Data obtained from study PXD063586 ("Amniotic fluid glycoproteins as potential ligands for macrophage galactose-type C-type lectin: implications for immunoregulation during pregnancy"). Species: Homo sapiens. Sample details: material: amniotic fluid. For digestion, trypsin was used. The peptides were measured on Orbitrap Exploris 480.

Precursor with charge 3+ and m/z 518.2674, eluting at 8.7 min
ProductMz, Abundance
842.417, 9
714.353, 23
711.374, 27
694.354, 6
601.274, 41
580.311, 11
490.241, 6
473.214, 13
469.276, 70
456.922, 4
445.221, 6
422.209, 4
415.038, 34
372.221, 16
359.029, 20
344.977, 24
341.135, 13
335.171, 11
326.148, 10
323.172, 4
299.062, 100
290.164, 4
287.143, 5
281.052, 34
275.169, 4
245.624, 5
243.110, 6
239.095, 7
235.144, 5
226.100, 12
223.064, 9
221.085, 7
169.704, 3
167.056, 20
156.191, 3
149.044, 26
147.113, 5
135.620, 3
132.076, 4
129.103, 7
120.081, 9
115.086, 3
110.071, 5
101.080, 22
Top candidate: STHFQLQNQPPQK
Posterior probability: 0.99
Modifications: none; Chemical formula: C68H105N21O21; Theoretical neutral mass: 1551.7794 Da; Share of listed intensity explained: 41%; Organism: Homo sapiens; Measured neutral mass: 1551.780 Da; Residues whose order the peaks leave open: S1-H3, N8-Q9
What each peak is: 147.113 [y1]; 275.169 [y2]; 372.221 [y3]; 469.276 [y4]; 235.144 [y4^2]; 711.374 [y6]; 326.148 [b3]; 473.214 [b4]; 601.274 [b5]; 714.353 [b6]; 842.417 [b7]; 129.103 [y1-18]; 580.311 [y5-17]; 694.354 [y6-17]; 445.221 [a4]; 323.172 [int(QPP)]; 110.071 [immonium H]; 120.081 [immonium F]